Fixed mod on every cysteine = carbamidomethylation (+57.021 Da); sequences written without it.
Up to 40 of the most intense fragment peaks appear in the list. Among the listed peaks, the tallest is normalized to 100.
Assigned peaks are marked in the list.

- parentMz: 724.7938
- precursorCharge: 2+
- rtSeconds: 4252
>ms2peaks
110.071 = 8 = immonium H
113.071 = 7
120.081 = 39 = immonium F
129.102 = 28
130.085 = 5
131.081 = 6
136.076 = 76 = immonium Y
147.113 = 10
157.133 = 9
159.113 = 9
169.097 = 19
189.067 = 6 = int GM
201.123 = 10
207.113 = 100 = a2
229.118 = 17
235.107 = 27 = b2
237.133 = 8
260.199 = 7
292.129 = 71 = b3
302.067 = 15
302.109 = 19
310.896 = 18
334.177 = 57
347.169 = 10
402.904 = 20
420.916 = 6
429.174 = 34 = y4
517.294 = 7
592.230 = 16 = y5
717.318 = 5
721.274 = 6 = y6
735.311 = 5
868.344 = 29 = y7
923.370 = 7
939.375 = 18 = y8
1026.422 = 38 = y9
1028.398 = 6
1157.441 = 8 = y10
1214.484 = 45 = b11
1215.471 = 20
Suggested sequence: AYGMSAFEYHGTD (99%)
PTMs: none
Calculated mass: 1447.5714 Da
Mass error: +1.1 ppm
Backbone bonds with an ion: 9 of 12
Observed mass: 1447.573 Da
Termini: one end was not made by the enzyme
Order not shown by the fragments: A1-Y2, H10-G11, T12-D13

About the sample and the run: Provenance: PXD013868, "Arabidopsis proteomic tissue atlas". Organism(s): Arabidopsis thaliana. Experimental condition: strain: Columbia-0; genotype: wild type. Proteins were subjected to digestion with trypsin. Recorded with HCD fragmentation (instrument: Q Exactive HF).